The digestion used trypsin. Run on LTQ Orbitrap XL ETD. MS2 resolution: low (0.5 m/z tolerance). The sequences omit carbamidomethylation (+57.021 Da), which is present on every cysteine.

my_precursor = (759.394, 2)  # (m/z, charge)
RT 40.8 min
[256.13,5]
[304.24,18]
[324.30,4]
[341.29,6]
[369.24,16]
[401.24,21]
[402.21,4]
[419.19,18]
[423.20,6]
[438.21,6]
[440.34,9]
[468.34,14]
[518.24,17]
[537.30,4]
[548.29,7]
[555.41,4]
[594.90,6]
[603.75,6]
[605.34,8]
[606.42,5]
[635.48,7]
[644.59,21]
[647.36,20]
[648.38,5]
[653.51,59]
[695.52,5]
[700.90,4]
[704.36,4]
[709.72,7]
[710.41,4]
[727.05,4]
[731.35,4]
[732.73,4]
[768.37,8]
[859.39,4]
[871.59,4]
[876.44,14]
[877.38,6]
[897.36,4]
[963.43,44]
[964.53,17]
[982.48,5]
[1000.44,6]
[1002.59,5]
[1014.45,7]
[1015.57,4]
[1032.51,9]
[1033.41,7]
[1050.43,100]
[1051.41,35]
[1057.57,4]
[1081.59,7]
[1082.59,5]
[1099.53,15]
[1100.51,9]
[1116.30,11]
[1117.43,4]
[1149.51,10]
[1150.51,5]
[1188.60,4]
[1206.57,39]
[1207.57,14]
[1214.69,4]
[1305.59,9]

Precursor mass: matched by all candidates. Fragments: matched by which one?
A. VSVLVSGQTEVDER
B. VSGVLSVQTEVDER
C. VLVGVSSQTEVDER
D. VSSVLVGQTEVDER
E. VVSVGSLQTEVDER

Best fit: C

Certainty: 99%
Annotated peaks:
- y9, 1050.43
- y12 2+, 653.51
- y8, 963.43
- y11, 1206.57
- y9 M+1, 1051.41
- y3-H2O, 401.24
- y5, 647.36
- y2, 304.24
- y3, 419.19
- y8 M+1, 964.53
- y4, 518.24
- b4, 369.24
- b11, 1099.53
- y11 M+1, 1207.57
- b5, 468.34
- y7, 876.44
- y10, 1149.51
- y12, 1305.59
- y9-H2O, 1032.51
- a5, 440.34
- b11 M+1, 1100.51
- b11-H2O, 1081.59
- a4, 341.29
- y11 2+, 603.75
- y7 M+1, 877.38
- b10, 1000.44
- y5 M+1, 648.38
- y10 M+1, 1150.51
- b10-H2O, 982.48
- b6, 555.41
- y7-NH3, 859.39
- y11-H2O, 1188.60
- y6-NH3, 731.35
- b9, 871.59
- b6-H2O, 537.30
- b12, 1214.69